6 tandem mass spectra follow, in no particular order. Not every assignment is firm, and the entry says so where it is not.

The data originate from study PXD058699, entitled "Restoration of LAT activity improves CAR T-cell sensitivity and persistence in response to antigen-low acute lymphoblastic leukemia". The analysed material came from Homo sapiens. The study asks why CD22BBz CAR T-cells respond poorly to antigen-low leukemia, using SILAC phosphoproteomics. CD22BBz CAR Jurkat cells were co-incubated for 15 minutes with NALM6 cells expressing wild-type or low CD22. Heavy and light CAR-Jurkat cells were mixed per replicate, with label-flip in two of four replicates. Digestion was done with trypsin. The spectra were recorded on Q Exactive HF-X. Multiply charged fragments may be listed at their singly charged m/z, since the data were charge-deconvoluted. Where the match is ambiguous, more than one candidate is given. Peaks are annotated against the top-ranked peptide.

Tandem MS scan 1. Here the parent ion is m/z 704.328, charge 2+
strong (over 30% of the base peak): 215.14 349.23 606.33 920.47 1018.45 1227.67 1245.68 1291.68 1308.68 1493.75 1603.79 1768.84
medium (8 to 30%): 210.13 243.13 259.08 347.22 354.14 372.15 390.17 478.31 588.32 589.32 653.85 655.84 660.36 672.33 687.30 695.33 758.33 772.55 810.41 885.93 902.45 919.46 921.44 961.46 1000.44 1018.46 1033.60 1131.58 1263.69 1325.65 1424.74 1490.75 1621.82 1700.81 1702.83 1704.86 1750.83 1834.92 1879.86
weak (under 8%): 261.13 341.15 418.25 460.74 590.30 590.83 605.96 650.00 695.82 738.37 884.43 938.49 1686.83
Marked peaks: 215.14: a2; 243.13: b2; 372.15: b3-H2O; 390.17: b3; 590.83: y9-H3PO4++; 606.33: b5-NH3; 672.33: p-CH4SO++; 695.33: p-H2O++; 695.82: p-NH3++; 920.47: y7-H3PO4; 961.46: b7-H2O; 1000.44: y7-H2O; 1018.46: y7
Proposed sequence: EIM[+15.9949]TK[+4.0251]Y[+79.9663]LT[+79.9663]PK[+4.0251]
Confidence in the match: 30%
Could also be: EIM[+15.9949]T[+79.9663]K[+4.0251]Y[+79.9663]LTPK[+4.0251], probability 30%; EIM[+15.9949]T[+79.9663]K[+4.0251]YLT[+79.9663]PK[+4.0251], probability 5%; anything else, probability 35%
Too few site-determining ions to place the modification firmly.
Observed mass: 1406.641 Da

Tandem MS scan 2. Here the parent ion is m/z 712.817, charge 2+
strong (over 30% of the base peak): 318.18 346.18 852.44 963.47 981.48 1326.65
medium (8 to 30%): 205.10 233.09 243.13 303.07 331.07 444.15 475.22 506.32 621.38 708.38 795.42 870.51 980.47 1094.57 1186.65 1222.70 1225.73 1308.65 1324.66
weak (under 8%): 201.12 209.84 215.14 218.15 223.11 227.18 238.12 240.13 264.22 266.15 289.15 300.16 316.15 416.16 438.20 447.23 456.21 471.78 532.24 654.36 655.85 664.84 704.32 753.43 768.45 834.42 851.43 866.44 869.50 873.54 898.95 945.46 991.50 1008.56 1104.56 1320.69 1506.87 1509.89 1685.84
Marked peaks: 215.14: int. LE-CO; 233.09: b2-H3PO4; 243.13: int. LE; 264.22: y2; 300.16: int. LEG; 303.07: a2; 331.07: b2; 346.18: b3-H3PO4; 416.16: a3; 444.15: b3; 475.22: b4-H3PO4; 506.32: y4; 532.24: b5-H3PO4; 708.38: y6; 795.42: y7; 834.42: y8-H2O; 852.44: y8; 963.47: y9-H2O; 981.48: y9; 1094.57: y10
Proposed sequence: S[+79.9663]YLEGSSDNQLK[+4.0251]
Confidence in the match: 99%
Could also be: none close
Chemical formula: C56H86[2H]4N15O26P; Intensity explained: 61%; Bonds covered: 7 of 11; Observed mass: 1423.619 Da

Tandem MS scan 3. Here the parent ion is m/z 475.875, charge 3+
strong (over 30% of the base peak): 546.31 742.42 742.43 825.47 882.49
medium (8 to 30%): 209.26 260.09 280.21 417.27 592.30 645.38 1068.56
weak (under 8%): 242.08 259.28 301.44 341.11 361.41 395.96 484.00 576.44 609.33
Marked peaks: 242.08: b3-H2O; 260.09: b3; 280.21: y2; 417.27: y3; 546.31: y4; 592.30: y11-H3PO4++; 645.38: y5; 742.43: y6; 825.47: y7-H3PO4; 882.49: y8-H3PO4; 1068.56: y10-H3PO4
Proposed sequence: SGDGEGT[+79.9663]PVEHVR[+6.0201]
Confidence in the match: 99%
Could also be: none close
Chemical formula: C48[13C]6H87N18O25P; Intensity explained: 76%; Bonds covered: 6 of 12; Observed mass: 1424.603 Da

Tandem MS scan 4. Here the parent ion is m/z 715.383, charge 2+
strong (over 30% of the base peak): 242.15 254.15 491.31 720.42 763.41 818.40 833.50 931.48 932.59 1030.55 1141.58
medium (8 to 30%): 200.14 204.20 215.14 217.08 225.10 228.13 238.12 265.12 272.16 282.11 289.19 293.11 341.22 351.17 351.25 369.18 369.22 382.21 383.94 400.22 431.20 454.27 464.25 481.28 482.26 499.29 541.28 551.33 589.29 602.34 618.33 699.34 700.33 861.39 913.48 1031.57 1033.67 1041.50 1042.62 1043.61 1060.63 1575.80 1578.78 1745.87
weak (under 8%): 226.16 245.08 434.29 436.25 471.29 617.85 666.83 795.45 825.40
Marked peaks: 200.14: int. QV-CO; 215.14: int. TI; 228.13: int. QV; 242.15: int. IQ; 254.15: b3-H2O; 272.16: b3; 341.22: int. IQV; 351.25: y3; 382.21: b4-H2O; 400.22: b4; 434.29: y4-H3PO4; 471.29: a5; 481.28: b5-H2O; 482.26: b5-NH3; 491.31: y5-H3PO4; 499.29: b5; 589.29: y5; 699.34: y6-H2O; 700.33: y6-NH3; 720.42: y7-H3PO4; 818.40: y7; 833.50: y8-H3PO4; 931.48: y8; 1030.55: y9; 1031.57: y9 13C; 1060.63: y10-H3PO4; 1141.58: y10-NH3
Proposed sequence: GTIQVITQGT[+79.9663]SLK[+4.0251]
Confidence in the match: 80%
Could also be: GTIQVITQGTS[+79.9663]LK[+4.0251], probability 15%
Too few site-determining ions to place the modification firmly.
Observed mass: 1428.751 Da

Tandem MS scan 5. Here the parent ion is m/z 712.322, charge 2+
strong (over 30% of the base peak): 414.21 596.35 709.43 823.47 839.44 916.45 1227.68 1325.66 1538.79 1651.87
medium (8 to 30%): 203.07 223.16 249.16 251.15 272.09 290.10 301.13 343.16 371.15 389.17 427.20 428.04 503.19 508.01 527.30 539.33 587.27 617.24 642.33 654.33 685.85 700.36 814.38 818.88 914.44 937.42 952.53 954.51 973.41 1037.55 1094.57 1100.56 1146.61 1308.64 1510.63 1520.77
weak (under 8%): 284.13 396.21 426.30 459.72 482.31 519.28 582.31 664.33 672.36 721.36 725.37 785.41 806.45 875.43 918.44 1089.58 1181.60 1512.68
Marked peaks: 482.31: y4; 503.19: b6-H3PO4; 519.28: y10-H3PO4++; 596.35: y6; 617.24: b7-H3PO4; 709.43: y7; 806.45: y8-NH3; 823.47: y8; 954.51: y9; 1037.55: y10-H3PO4; 1094.57: y11-H3PO4; 1181.60: y12-H3PO4
Proposed sequence: SGSGT[+79.9663]MNLGGSLTR[+6.0201]
Confidence in the match: 95%
Could also be: none close
Chemical formula: C46[13C]6H93N18O24PS; Intensity explained: 28%; Bonds covered: 5 of 13; Observed mass: 1422.629 Da

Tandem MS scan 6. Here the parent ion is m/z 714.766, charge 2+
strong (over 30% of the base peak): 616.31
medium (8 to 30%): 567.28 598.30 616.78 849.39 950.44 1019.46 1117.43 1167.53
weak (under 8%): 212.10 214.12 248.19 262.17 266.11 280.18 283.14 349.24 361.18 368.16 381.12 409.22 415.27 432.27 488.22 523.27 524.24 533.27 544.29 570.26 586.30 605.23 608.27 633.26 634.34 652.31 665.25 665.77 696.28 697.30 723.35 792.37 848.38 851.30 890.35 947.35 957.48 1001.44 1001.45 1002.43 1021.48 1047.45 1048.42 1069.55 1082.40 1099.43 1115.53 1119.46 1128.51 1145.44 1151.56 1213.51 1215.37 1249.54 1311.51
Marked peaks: 214.12: b2; 262.17: y2-H2O; 280.18: y2; 283.14: b3-H3PO4; 381.12: b3; 409.22: y3; 523.27: y4; 652.31: y5; 665.77: p-H3PO4++; 723.35: y6; 792.37: y7-H3PO4; 849.39: y8-H3PO4; 890.35: y7; 950.44: y9-H3PO4; 1048.42: y9; 1117.43: y10-H3PO4
Proposed sequence: NVS[+79.9663]TGS[+79.9663]AENEEK[+4.0251]
Confidence in the match: 99%
Could also be: none close
Chemical formula: C49H79[2H]4N15O30P2; Intensity explained: 20%; Bonds covered: 8 of 11; Observed mass: 1427.517 Da